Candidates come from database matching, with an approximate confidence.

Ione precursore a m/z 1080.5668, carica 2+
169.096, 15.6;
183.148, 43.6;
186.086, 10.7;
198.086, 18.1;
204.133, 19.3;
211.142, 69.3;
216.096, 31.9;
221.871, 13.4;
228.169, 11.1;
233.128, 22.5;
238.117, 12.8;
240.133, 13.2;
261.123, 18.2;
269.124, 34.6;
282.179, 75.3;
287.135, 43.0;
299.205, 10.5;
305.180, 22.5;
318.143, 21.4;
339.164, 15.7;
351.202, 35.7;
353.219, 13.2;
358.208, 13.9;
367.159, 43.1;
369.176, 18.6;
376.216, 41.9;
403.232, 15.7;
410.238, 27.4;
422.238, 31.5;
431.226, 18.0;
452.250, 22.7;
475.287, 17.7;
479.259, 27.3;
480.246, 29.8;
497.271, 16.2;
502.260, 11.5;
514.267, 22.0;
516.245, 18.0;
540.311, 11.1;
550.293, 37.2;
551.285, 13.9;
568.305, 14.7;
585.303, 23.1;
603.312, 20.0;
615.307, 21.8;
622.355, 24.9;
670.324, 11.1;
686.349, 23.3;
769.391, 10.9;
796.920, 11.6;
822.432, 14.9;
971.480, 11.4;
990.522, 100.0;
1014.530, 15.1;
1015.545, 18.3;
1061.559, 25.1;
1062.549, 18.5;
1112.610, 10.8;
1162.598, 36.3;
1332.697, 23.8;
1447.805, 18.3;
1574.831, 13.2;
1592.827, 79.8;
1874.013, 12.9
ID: QSAPLAPYGLTAPAAEFVATGK
P(correct): 99%
PTMs: none; Molecular formula: C99H154N24O30; Mass error: -3.3 ppm; Matched intensity: 74%; Bond coverage: 14 of 21; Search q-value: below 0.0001; Organism: Nitrospira moscoviensis; Measured neutral mass: 2159.119 Da; Order not shown by the fragments: Q1-S2, P4-L5, P7-Y8, G9-L10, P13-A14, A15-E16, G21-K22
Fragment ions:
int AP	169.096
int PL-CO	183.148
b2-H2O	198.086
y2	204.133
int PL	211.142
b2	216.096
int PY-CO	233.128
int APA	240.133
int PY	261.123
b3-H2O	269.124
int APL	282.179
b3	287.135
y3	305.180
int PYG	318.143
int APLA	353.219
y4-H2O	358.208
b4-NH3	367.159
int PAAE	369.176
y4	376.216
int PYGL	431.226
y5	475.287
b5-H2O	479.259
b5-NH3	480.246
b5	497.271
int PAAEF	516.245
a6	540.311
b6-H2O	550.293
b6-NH3	551.285
b6	568.305
int PYGLTA	603.312
int PAAEFV	615.307
y6	622.355
y16++	796.920
y8	822.432
y10	990.522
y11	1061.559
y12	1162.598
y14	1332.697
y16-H2O	1574.831
y16	1592.827
y19	1874.013

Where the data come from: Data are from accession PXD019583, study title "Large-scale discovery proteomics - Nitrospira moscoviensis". Biological source: Nitrospira moscoviensis. The proteins had been digested by trypsin. Acquisition instrument: Q Exactive.